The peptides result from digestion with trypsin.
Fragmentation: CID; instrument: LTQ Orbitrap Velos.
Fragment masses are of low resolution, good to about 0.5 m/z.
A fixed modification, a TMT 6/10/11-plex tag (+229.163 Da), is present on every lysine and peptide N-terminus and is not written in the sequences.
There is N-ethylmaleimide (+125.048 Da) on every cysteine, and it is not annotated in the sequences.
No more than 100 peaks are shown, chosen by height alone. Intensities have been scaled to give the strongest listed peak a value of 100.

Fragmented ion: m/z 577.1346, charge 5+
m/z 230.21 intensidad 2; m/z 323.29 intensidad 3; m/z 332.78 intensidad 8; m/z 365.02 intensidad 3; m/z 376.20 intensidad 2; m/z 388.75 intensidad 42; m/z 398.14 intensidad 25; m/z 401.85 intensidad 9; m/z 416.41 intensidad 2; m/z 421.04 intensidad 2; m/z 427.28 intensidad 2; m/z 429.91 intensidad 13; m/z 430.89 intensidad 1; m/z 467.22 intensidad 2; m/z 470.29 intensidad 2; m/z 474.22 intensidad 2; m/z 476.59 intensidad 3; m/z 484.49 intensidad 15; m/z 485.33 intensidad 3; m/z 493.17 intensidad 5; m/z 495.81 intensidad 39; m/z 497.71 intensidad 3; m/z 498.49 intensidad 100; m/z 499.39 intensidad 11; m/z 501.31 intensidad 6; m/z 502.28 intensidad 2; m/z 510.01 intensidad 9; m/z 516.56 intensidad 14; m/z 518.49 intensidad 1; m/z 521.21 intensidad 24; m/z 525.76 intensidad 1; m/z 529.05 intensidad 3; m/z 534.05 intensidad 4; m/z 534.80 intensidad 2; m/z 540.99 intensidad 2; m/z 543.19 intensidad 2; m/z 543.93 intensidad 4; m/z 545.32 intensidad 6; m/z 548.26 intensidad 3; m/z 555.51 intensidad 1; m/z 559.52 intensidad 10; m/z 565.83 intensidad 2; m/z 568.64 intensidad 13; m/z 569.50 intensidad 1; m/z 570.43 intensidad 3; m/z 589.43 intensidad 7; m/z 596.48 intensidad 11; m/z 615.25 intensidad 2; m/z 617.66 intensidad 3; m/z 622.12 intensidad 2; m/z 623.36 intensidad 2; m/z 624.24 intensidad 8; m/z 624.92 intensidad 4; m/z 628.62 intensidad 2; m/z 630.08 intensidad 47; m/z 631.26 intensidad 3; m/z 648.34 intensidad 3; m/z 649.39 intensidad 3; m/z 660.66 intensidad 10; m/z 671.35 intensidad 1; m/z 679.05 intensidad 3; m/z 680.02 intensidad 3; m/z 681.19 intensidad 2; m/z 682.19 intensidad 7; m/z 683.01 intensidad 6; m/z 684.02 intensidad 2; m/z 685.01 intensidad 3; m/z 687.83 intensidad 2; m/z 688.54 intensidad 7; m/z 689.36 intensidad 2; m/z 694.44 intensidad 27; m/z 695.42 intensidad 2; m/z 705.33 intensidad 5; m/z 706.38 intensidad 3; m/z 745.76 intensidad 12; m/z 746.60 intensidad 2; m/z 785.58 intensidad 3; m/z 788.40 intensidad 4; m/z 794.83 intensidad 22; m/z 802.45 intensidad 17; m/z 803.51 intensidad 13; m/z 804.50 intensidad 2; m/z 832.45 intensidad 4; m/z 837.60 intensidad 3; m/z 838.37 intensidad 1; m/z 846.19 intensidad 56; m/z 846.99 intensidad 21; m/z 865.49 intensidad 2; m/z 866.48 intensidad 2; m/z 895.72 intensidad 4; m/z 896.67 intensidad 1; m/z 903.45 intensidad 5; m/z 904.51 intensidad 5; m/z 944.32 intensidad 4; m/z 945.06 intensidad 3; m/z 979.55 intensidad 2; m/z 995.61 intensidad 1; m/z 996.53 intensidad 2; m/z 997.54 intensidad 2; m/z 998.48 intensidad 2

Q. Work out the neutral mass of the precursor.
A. 2880.637 Da; that is (m/z − 1.00728) times 5.

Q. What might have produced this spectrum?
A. {"TLGKHPVSCKDTPGFIVNR": "high"}

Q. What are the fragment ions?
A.
y5	648.34
y6	705.33
y7++	401.85
y9++	510.01
y12++	846.19
y14+++	630.08
b4++	429.91
b5++	498.49
b7++	596.48
b11+++	660.66
b12+++	694.44
b14+++ or b9-NH3++	745.76
y16+++ or b15+++	794.83
y7 or y11++	802.45
y6 isotope	706.38

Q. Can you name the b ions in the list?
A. b4, b5, b7, b11 and b12.

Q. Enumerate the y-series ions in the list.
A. y5, y6, y7, y9, y12 and y14.

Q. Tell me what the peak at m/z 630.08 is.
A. The peak at m/z 630.08 is the ion y14+++, which here means the last 14 residues (PVSCKDTPGFIVNR), charge 3+.

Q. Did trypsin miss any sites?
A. Cleavage did not occur after K4 and K10; the total is 2.